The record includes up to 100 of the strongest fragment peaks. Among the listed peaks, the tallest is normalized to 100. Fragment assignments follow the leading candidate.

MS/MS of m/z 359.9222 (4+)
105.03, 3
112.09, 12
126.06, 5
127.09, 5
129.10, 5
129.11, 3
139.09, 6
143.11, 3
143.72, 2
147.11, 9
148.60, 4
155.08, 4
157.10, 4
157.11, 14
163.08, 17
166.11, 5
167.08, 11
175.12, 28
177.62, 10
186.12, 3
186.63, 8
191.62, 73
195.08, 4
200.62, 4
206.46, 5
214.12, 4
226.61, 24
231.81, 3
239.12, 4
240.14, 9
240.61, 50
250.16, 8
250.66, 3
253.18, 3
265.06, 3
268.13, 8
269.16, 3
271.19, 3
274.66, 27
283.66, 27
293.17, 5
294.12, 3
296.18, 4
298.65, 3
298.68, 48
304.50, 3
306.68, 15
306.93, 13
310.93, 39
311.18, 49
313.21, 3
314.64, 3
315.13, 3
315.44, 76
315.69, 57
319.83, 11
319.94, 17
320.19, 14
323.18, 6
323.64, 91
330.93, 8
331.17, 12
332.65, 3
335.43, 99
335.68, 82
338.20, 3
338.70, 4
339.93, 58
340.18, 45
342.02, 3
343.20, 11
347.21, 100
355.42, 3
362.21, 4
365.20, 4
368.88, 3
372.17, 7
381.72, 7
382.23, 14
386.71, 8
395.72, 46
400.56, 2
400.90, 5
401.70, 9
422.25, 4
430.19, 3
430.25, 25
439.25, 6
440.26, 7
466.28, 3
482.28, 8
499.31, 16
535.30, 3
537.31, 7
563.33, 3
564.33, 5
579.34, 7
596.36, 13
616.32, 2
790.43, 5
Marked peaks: y1 175.12, y2++ 166.11, y4 499.31, y4++ 250.16, y5 596.36, y5++ 298.68, y6++ 347.21, y6+++ 231.81, y8+++ 319.83, b2 313.21, b2++ 157.11, b3++ 240.61, y4-NH3 482.28, y5-NH3 579.34, y6-NH3++ 338.70, y7-H3PO4++ 381.72, y8-H3PO4++ 430.25, b2-NH3++ 148.60, b3-H3PO4 382.23, b3-H3PO4++ 191.62, b4-H3PO4++ 240.14, b5-H3PO4++ 323.64, b6-H3PO4++ 372.17, a1 129.11, precursor-H3PO4++++ 335.43, precursor-H2O++++ 355.42, S(+79.97)P internal 265.06, PPAR internal 422.25, R-NH3 immonium 112.09, y4++ iso1 250.66, precursor-H3PO4++++ iso1 335.68
Top hit: RRS(+79.97)PS(+79.97)PPPARR
How sure: 99%
PTMs: phosphorylation on S3 and phosphorylation on S5
Elemental formula: C53H95N23O20P2
Bond coverage: 7 of 10

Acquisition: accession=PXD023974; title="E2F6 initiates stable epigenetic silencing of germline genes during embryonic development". organism=Mus musculus. Sample details: strain: E14TG2a embryonic stem cells; material: nuclear extract; genotype: control (no tagged E2F6); treatment: anti-HA immunoprecipitation. MS used: Q Exactive Plus.